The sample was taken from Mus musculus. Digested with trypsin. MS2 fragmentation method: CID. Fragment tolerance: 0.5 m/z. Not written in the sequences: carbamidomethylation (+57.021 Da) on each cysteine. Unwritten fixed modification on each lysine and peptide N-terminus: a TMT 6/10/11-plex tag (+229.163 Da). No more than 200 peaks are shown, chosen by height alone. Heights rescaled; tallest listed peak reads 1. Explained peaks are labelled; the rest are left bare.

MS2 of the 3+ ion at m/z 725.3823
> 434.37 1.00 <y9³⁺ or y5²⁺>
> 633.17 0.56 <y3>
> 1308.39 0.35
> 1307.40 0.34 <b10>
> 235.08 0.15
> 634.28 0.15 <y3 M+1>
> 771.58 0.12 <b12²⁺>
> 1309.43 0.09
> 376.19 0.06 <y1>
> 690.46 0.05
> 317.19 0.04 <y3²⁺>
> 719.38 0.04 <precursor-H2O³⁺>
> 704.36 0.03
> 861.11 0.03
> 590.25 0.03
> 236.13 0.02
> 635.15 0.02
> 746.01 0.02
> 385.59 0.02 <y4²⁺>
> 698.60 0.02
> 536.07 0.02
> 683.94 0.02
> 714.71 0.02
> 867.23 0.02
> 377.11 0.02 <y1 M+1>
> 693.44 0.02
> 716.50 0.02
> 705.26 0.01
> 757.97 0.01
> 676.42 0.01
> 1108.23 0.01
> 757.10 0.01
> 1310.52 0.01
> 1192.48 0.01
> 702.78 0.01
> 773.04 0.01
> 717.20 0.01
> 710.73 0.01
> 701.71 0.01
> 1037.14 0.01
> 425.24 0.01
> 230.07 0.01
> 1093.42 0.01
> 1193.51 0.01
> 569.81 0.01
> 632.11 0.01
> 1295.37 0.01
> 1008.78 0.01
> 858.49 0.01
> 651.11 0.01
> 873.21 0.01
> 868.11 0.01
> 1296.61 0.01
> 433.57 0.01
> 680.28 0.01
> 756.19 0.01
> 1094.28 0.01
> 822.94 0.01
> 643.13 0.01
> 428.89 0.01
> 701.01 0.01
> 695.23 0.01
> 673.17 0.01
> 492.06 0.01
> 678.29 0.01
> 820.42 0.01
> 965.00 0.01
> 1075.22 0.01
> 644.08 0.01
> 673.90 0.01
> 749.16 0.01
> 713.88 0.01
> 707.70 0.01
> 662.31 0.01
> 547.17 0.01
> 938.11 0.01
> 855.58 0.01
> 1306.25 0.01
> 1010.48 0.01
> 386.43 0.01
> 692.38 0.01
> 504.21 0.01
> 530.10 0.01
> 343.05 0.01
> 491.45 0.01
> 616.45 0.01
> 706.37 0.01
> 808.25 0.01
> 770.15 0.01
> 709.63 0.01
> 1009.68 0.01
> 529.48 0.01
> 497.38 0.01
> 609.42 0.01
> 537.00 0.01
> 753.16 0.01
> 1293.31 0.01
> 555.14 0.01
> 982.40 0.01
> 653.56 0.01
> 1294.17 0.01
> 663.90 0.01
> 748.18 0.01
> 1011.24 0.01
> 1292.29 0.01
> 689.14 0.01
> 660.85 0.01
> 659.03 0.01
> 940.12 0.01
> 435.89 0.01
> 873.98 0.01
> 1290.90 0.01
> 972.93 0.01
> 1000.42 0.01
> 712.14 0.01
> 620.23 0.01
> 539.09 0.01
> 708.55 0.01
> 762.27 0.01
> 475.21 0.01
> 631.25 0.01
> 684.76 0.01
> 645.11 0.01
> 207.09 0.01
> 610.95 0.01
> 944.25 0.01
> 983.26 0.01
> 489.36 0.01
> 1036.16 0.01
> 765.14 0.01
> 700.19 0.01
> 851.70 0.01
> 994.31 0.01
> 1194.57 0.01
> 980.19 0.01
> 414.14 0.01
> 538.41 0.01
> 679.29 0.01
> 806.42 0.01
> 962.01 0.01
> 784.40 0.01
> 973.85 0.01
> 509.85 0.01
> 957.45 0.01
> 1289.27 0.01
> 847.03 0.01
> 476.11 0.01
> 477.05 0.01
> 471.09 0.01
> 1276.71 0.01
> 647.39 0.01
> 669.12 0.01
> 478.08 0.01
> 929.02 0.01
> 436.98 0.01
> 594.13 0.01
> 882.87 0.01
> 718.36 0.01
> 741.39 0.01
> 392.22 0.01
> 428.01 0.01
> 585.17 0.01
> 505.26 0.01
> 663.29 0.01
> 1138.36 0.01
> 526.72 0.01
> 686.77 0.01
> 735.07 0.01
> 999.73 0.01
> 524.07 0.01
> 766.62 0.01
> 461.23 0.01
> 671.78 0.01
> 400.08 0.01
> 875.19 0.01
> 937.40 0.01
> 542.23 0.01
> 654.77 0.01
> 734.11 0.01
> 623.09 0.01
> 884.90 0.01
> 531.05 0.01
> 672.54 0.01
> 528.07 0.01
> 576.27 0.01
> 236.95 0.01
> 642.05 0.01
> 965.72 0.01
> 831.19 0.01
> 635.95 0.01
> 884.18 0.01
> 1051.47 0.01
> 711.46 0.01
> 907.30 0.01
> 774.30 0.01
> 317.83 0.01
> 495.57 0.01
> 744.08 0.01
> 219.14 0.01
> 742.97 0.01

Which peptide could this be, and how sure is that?
AQTLETYGVDPHPCK - confident, 99%